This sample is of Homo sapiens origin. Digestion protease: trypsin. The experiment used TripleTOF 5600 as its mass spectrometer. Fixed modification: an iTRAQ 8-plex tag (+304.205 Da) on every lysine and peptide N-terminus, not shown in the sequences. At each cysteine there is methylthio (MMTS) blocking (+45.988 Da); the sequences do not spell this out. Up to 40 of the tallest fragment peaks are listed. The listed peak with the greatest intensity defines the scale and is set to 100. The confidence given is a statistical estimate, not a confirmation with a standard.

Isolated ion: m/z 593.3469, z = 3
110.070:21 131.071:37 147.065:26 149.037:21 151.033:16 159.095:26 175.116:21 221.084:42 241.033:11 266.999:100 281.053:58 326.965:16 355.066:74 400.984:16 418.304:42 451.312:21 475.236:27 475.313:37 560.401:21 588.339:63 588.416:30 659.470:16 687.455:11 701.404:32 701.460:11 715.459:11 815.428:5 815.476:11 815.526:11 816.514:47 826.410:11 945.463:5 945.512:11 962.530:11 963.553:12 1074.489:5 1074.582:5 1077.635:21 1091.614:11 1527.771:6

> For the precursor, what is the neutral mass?
Neutral mass: 1777.019 Da; formula: (m/z − 1.00728) × 3.

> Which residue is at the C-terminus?
Arginine [R].

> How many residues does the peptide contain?
A total of 12 residues.

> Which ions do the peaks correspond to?
175.116 is y1, 475.236 is y3, 701.404 is y5, 962.530 is y7, 418.304 is b1, 475.313 is b2, 816.514 is b5, 1077.635 is b7, 945.512 is y7-17, 560.401 is a3, 159.095 is W immonium

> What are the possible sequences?
LGLVEFNILWNR (almost certain)

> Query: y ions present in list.
y1, y3, y5 and y7.

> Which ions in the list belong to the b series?
b1, b2, b5 and b7.

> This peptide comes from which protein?
Calpain-1 catalytic subunit (CAPN1, P07384), residues 605 to 616.